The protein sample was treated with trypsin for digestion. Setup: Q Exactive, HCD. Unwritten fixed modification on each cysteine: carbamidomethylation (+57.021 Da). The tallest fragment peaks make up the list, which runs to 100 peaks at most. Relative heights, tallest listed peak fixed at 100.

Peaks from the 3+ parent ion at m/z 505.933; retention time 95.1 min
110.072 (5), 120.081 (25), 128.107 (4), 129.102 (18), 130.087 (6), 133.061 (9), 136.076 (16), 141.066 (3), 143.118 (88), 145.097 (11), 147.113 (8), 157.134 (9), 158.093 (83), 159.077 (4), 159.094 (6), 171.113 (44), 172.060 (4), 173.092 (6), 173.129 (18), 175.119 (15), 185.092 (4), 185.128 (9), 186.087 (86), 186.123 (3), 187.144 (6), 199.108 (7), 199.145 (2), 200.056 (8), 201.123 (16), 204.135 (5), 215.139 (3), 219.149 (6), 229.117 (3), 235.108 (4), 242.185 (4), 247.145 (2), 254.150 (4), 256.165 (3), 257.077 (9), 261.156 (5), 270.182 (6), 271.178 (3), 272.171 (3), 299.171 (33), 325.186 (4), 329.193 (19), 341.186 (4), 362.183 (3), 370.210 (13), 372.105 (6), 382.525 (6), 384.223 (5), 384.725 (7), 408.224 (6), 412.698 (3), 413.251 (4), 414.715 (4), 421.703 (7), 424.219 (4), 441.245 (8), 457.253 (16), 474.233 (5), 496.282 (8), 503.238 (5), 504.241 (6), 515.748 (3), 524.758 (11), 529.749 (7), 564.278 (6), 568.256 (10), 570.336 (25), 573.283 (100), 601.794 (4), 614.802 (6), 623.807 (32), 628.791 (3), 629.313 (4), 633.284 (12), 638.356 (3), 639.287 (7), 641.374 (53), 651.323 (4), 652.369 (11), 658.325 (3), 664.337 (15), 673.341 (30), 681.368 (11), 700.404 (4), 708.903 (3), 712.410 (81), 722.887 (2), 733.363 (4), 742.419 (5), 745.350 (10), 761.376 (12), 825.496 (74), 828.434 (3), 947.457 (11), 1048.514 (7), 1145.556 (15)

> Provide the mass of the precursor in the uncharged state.
1514.777 Da, found by subtracting 1.00728 from the m/z and multiplying the difference by 3.

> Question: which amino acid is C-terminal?
Arginine (R).

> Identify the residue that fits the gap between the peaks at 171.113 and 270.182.
The match is valine (V): gap 99.069, residue mass 99.068.

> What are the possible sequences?
AVVTPTWKEEAER (very strong, 99%)

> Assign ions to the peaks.
a_2 (143.118); y_1-17 (158.093); immonium W (159.094); b_2 (171.113); y_1 (175.119); a_3 (242.185); b_3 (270.182); y_7^2 (474.233); y_4 (504.241); y_8-18^2 (515.748); y_8^2 (524.758); y_9-18^2 (564.278); y_9^2 (573.283); y_10-18^2 (614.802); y_10^2 (623.807); y_5 (633.284); y_11-18^2 (664.337); y_11^2 (673.341); y_6 (761.376); y_7 (947.457); y_8 (1048.514); y_9 (1145.556)

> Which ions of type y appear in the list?
y1, y4, y5, y6, y7, y8, y9, y10 and y11.

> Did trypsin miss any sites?
The enzyme failed to cut after K8, giving a count of 1.

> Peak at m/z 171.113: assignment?
The peak at m/z 171.113 is the ion b_2, which here means the first 2 residues (AV), charge 1+.

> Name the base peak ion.
Ion y_9^2 is the peak at m/z 573.283: the last 9 residues (PTWKEEAER), charge 2+.